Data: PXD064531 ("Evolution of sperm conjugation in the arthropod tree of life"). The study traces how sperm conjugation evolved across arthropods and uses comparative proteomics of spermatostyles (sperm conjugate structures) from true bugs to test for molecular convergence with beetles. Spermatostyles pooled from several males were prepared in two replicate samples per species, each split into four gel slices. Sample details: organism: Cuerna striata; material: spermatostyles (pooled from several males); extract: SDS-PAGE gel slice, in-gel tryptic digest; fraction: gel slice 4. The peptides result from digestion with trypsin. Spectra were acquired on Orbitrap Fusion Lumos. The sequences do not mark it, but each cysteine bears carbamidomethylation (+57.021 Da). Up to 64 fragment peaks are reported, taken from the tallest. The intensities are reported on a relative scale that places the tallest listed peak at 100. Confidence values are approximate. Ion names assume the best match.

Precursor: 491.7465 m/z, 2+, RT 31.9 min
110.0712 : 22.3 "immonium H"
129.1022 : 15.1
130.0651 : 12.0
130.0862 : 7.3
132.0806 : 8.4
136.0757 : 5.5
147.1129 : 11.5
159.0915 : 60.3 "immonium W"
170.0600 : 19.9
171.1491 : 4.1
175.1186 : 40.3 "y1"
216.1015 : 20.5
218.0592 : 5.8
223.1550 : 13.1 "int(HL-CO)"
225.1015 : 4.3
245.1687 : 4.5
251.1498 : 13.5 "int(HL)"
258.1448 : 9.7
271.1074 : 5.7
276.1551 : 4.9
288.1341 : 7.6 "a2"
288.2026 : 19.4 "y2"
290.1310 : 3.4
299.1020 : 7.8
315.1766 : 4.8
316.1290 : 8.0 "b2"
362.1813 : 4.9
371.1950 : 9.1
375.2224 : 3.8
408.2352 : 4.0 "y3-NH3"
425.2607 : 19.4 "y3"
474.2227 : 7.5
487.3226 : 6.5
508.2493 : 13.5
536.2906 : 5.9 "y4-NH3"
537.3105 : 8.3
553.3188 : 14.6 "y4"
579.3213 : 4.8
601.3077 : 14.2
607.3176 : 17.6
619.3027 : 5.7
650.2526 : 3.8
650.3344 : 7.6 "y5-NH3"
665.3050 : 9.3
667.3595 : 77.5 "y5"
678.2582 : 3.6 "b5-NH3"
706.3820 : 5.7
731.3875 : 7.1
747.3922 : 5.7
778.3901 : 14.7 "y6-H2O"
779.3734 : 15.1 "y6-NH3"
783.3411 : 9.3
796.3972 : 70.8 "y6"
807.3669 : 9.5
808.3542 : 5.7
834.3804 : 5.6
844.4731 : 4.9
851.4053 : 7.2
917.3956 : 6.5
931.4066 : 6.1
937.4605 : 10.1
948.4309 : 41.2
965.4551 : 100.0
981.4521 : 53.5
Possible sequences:
* WENQHLR 0.99
Mods: none; Molecular formula: C43H63N15O12; Calculated monoisotopic mass: 981.4781 Da; Precursor mass error: +0.4 ppm; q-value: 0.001; Source protein: Cytosol aminopeptidase (g.22067, A0A1B6F8M8); Neutral mass: 981.478 Da; Cleavage: one end was not made by the enzyme; Order not fixed by the main ion series: none